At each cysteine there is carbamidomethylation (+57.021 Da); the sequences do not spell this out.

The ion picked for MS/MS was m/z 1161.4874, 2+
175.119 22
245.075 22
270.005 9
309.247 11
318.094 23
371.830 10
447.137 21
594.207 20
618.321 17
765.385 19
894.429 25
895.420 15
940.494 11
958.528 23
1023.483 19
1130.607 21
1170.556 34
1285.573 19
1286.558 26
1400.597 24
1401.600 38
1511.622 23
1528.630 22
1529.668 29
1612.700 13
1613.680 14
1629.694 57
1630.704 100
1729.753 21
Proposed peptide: FSDDEVTQDDFEEFNETVR [0.99]
Modified residues: none
Formula: C99H140N24O41
Precursor mass error: -0.2 ppm
Explained intensity: 73%
Protein: Exportin-T (LOS1, P33418)
Residues: 430-448
Observed mass: 2320.960 Da
Stretches of unproven order: F1-E5, N15-V18
Fragment annotation:
175.119 → y1
245.075 → int. DE
318.094 → int. SDD
447.137 → int. SDDE
594.207 → b5
618.321 → y5
765.385 → y6
894.429 → y7
1023.483 → y8
1170.556 → y9
1285.573 → y10
1400.597 → y11
1401.600 → y11+i
1511.622 → y12-NH3
1528.630 → y12
1612.700 → y13-NH3
1629.694 → y13
1630.704 → y13+i

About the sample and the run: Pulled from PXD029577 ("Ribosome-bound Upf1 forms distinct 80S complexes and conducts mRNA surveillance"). The biological material was derived from Saccharomyces cerevisiae. Conditions of this sample: method: Orbitrap Fusion Lumos, C-terminal FLAG tag dataset. Cleavage enzyme: trypsin.